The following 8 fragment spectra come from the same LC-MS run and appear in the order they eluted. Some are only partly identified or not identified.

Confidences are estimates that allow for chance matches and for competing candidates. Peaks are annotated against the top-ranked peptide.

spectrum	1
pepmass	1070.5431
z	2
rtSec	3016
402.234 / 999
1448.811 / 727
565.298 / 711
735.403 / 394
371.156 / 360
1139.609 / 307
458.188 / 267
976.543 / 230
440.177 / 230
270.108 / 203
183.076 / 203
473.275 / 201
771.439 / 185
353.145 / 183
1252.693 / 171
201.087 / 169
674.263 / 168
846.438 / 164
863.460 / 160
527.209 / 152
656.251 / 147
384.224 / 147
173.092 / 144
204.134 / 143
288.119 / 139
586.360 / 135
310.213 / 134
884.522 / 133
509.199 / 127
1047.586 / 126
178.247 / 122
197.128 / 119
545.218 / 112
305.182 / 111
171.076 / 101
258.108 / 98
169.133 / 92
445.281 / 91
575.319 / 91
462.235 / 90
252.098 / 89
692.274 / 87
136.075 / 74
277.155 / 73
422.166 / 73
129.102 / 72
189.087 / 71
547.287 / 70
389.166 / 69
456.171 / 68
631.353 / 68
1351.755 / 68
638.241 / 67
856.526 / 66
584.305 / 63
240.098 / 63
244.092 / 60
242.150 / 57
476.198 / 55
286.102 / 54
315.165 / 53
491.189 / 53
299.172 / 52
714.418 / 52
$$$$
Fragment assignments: y2+ +GK = 204.134; y3+ +T = 305.182; y4+ +P = 402.234; y5+ +Y = 565.298; y7+ +GI = 735.403; y8+ +Q = 863.460; y9+ +I = 976.543; y10+ +Y = 1139.609; y11+ +L = 1252.693; y12+ +V = 1351.755; y13+ +P = 1448.811; b2+ +[Acetyl]-SA = 201.087; b3+ +S = 288.119; b4+ +T = 389.166; b5+ +S = 476.198; b7+ +SE = 692.274; y1-H2O+ = 129.102; y4-H2O+ = 384.224; y5-H2O+ = 547.287; y8-NH3+ = 846.438; b2-H2O+ = 183.076; b3-H2O+ = 270.108; b4-H2O+ = 371.156; b5-H2O+ = 458.188; b6-H2O+ = 545.218; b7-H2O+ = 674.263; a2+ = 173.092; int PV-CO = 169.133; int ST-H2O = 171.076; int ST = 189.087; int PV = 197.128; int IQ = 242.150; int LY = 277.155; int IQG = 299.172; int PVL = 310.213; int YIQG = 462.235; int PVLY = 473.275; int PVLYI = 586.360; int PVLYIQ = 714.418; imm(Y) = 136.075
Sequences that fit:
1. [Acetyl]-SASTSSEPVLYIQGIYPTGK	90%
Share of listed intensity explained: 76%
Residues the ladder does not order: S1-A2, S6-E7, G14-I15, G19-K20

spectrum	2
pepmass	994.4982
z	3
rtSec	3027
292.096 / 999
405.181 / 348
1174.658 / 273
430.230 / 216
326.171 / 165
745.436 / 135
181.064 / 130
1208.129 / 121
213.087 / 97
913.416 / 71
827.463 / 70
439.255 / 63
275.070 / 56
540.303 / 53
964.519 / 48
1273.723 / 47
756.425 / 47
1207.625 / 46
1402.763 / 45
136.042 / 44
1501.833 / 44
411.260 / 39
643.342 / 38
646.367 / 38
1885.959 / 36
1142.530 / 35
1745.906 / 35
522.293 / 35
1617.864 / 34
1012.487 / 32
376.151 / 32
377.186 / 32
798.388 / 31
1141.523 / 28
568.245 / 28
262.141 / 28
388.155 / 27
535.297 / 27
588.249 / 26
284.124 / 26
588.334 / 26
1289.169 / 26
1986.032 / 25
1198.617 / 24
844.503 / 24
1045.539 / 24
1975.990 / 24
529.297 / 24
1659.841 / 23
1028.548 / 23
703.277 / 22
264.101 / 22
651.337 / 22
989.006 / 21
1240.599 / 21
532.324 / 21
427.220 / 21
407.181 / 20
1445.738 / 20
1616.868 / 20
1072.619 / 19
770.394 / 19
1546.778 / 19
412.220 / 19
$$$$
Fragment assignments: y2+ +DK = 262.141; y4+ +PA = 430.230; y5+ +V = 529.297; y6+ +N = 643.342; y7+ +I = 756.425; y8+ +A = 827.463; y9+ +H = 964.519; y11+ +PI = 1174.658; y12+ +V = 1273.723; y13+ +E = 1402.763; y14+ +V = 1501.833; y15+ +D = 1616.868; y16+ +E = 1745.906; y18+ +TE = 1975.990; y22++ = 1207.625; y23++ +Y = 1289.169; b2+ +M[Dioxidation]Q = 292.096; b3+ +L = 405.181; b4+ +Y = 568.245; y4-H2O+ = 412.220; y22-H2O++ = 1198.617; b2-NH3+ = 275.070; b3-NH3+ = 388.155; a1+ = 136.042; a2+ = 264.101; a3+ = 377.186; int PD = 213.087; int PAD = 284.124; int PDI = 326.171; int YPD = 376.151; int PDIL = 439.255; int PIHAI = 532.324; int PDILT = 540.303; int PIHAIN = 646.367; y22++ M+1 = 1208.129; y15+ M+1 = 1617.864
Sequences that fit:
1. M[Dioxidation]QLYPDILTEEDVEVPIHAINVPADK	85%
Share of listed intensity explained: 77%
Residues the ladder does not order: M1-Q2, P5-L8, T9-E10, P16-I17, P23-A24, D25-K26

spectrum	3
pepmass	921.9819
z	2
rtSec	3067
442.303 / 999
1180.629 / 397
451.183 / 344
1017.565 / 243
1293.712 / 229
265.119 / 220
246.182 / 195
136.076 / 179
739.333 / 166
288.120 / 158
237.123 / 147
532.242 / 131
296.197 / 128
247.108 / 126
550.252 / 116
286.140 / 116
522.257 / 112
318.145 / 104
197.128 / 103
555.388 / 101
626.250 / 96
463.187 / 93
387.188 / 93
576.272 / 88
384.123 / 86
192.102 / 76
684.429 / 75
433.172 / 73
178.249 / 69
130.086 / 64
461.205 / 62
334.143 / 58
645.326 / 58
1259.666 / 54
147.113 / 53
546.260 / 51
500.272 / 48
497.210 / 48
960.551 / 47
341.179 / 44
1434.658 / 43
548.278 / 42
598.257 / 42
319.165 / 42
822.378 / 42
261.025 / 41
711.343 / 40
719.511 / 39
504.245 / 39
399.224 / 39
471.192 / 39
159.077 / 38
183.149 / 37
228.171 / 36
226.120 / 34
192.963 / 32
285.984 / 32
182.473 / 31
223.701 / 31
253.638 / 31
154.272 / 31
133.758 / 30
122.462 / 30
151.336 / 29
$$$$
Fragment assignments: y1+ +K = 147.113; y2+ +V = 246.182; y4+ +PV = 442.303; y5+ +L = 555.388; y6+ +E = 684.429; y8+ +M[Dioxidation]L = 960.551; y9+ +G = 1017.565; y10+ +Y = 1180.629; y11+ +I = 1293.712; b2+ +YT = 265.119; b4+ +AD = 451.183; b5+ +V = 550.252; y1-NH3+ = 130.086; y2-H2O+ = 228.171; b2-H2O+ = 247.108; b3-H2O+ = 318.145; b4-H2O+ = 433.172; b5-H2O+ = 532.242; b6-H2O+ = 645.326; a2+ = 237.123; a5+ = 522.257; int PV = 197.128; int ADV = 286.140; int TAD = 288.120; int PVV = 296.197; int GM[Dioxidation]L = 334.143; int YGM[Dioxidation] = 384.123; int TADV = 387.188; int ADVI = 399.224; int GM[Dioxidation]LE = 463.187; int IYGM[Dioxidation] = 497.210; imm(Y) = 136.076
Sequences that fit:
1. YTADVIYGM[Dioxidation]LELPVVK	45%
2. YTADVIYGM[Dioxidation]LEIPVVK	45%

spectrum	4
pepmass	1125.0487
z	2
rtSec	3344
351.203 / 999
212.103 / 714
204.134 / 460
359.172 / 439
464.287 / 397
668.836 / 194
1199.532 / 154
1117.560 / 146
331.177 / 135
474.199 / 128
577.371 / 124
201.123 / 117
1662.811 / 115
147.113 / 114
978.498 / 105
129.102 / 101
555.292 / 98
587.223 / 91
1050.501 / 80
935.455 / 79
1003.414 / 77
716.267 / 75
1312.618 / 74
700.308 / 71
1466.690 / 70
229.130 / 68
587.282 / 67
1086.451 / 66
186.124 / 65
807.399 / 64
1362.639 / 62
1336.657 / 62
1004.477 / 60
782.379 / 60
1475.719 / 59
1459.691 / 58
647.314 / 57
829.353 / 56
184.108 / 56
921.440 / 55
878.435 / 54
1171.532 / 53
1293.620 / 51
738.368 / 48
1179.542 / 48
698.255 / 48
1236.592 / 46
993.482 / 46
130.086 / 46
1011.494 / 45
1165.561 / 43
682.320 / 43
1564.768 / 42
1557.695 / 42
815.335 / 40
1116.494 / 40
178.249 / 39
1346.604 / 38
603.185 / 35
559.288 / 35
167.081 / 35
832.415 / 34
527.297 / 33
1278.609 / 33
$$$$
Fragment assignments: y1+ +K = 147.113; y2+ +G = 204.134; y3+ +F = 351.203; y4+ +I = 464.287; y5+ +L = 577.371; y9+ = 993.482; y10+ +G = 1050.501; y11+ +E = 1179.542; y12+ +V = 1278.609; y14+ +ST = 1466.690; y16+ +PV = 1662.811; b5+ = 587.282; y1-H2O+ = 129.102; y1-NH3+ = 130.086; y2-H2O+ = 186.124; y13-NH3+ = 1362.639; a2+ = 201.123; a5+ = 559.288; int PNF = 359.172; int PNFPV = 555.292
Sequences that fit:
1. DIPNFPVSTVEGHAGC[Trioxidation]LIFGK	85%
Share of listed intensity explained: 50%
Residues the ladder does not order: D1-F5, P6-V7, S8-T9, H13-C16

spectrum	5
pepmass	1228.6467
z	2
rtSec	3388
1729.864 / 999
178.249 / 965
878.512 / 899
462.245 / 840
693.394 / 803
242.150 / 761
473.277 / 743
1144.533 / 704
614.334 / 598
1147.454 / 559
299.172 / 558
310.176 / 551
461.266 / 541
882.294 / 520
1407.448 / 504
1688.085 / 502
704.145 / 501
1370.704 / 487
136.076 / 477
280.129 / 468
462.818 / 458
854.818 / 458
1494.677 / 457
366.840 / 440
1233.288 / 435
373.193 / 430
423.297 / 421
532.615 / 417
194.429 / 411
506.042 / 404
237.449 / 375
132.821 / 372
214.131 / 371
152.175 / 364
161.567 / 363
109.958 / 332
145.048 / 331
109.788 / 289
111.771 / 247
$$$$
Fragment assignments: y2+ +YK = 310.176; y6+ = 693.394; y8+ +GK = 878.512; y10+ +C[Trioxidation]D = 1144.533; y12+ +LI = 1370.704; b3+ +ALG = 242.150; b6+ +IQM = 614.334; int GIQ = 299.172; int IQM = 373.193; int IPYV = 473.277; imm(Y) = 136.076
Sequences that fit:
1. ALGIQMIPYVLIC[Trioxidation]DGKGNIVYK	40%

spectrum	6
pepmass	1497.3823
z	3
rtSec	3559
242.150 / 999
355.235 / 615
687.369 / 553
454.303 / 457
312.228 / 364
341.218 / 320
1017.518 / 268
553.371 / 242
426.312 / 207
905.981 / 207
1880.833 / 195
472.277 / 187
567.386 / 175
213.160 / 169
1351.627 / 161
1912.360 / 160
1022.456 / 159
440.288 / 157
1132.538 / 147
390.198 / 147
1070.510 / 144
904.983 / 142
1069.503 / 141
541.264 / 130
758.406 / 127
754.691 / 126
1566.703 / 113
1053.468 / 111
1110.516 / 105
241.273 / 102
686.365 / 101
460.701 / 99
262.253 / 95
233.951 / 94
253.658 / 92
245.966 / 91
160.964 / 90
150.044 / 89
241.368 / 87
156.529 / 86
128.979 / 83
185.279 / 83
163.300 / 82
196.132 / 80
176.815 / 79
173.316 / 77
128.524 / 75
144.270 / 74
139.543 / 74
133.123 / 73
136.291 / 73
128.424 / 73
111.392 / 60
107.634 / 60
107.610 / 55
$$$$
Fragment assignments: y3+ +NEK = 390.198; y6+ +PTV = 687.369; y7+ +A = 758.406; y10+ +GTT = 1017.518; b2+ +LQ = 242.150; b3+ +I = 355.235; b4+ +V = 454.303; b5+ +V = 553.371; int IVV = 312.228; int QIV = 341.218; int QIVV = 440.288; int PTVNE = 541.264
Sequences that fit:
1. LQIVVLPPSLTSIEEDAFLHSEGC[Carbamidomethyl]DFYM[Oxidation]FDGTTAPTVNEK with an M+3 precursor	55%

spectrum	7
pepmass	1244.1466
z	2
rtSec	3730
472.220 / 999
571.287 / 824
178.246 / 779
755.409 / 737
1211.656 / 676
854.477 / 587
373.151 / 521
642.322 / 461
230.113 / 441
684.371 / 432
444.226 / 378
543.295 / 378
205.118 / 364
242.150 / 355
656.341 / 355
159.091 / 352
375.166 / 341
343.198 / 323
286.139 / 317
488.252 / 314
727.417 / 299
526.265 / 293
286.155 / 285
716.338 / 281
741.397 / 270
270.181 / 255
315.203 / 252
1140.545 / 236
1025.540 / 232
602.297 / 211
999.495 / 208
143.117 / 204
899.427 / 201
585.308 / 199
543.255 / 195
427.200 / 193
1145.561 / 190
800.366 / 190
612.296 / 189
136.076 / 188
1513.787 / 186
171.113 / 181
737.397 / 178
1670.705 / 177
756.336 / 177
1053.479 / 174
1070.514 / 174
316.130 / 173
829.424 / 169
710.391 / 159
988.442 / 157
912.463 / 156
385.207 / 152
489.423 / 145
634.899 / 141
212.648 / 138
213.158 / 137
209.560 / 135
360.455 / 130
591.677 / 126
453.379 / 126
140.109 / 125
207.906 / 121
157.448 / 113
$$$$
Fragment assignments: y2+ +VS = 205.118; b3+ +VGE = 286.139; b4+ +W = 472.220; b5+ +V = 571.287; b6+ +I = 684.371; b7+ +A = 755.409; b8+ +V = 854.477; b10+ +GN = 1025.540; b7-H2O+ = 737.397; a4+ = 444.226; a5+ = 543.295; a7+ = 727.417; int TAG = 230.113; int AGI = 242.150; int GIV = 270.181; int TAGI = 343.198; int GEW = 373.151; int NPY = 375.166; int PYNL = 488.252; int PYNLN = 602.297; int PYNLNN = 716.338; imm(Y) = 136.076; imm(W) = 159.091
Sequences that fit:
1. VGEWVIAVGNPYNLNNTVTAGIVS	90%
Share of listed intensity explained: 51%
Residues the ladder does not order: V1-E3, G9-N10, P11-I22, V23-S24

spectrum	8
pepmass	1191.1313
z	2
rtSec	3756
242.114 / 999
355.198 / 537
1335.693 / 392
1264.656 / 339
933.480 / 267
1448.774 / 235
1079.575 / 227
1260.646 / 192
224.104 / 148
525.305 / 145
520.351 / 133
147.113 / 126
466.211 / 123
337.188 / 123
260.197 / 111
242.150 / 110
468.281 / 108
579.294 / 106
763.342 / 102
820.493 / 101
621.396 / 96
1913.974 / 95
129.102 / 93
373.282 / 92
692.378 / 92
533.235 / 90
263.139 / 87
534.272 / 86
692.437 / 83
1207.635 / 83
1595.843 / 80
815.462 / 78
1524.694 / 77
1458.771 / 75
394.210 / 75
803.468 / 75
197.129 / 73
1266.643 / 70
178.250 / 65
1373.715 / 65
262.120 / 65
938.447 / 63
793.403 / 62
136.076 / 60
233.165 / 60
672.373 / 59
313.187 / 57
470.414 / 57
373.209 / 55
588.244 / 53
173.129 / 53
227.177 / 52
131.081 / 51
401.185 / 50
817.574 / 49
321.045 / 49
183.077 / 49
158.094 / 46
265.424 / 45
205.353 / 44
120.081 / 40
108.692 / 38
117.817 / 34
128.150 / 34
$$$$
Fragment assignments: y1+ +K = 147.113; y2+ +L = 260.197; y3+ +I = 373.282; y4+ +F = 520.351; y5+ +T = 621.396; y6+ +A = 692.437; y7+ +Q = 820.493; y10+ +GSD = 1079.575; y11+ +Q = 1207.635; y12+ +G = 1264.656; y13+ +A = 1335.693; y14+ +I = 1448.774; y15+ +F = 1595.843; y18+ +GFN = 1913.974; b2+ +[Acetyl]-AQ = 242.114; b3+ +I = 355.198; b4+ +I = 468.281; b5+ +G = 525.305; b6+ +F = 672.373; b8+ +NF = 933.480; y1-H2O+ = 129.102; y7-NH3+ = 803.468; b2-H2O+ = 224.104; b3-H2O+ = 337.188; int II = 227.177; int QI = 242.150; int FN = 262.120; int GFNF = 466.211; imm(F) = 120.081
Sequences that fit:
1. [Acetyl]-AQIIGFNFIAGQGSDQATFILK	85%
Share of listed intensity explained: 69%
Residues the ladder does not order: A1-Q2, G13-D15

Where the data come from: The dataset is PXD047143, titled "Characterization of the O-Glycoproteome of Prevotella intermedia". In terms of species, the sample is from Prevotella intermedia ATCC 25611 = DSM 20706. Conditions of this sample: strain: ATCC 25611. The protease here was trypsin. Data were collected on Orbitrap Fusion Lumos.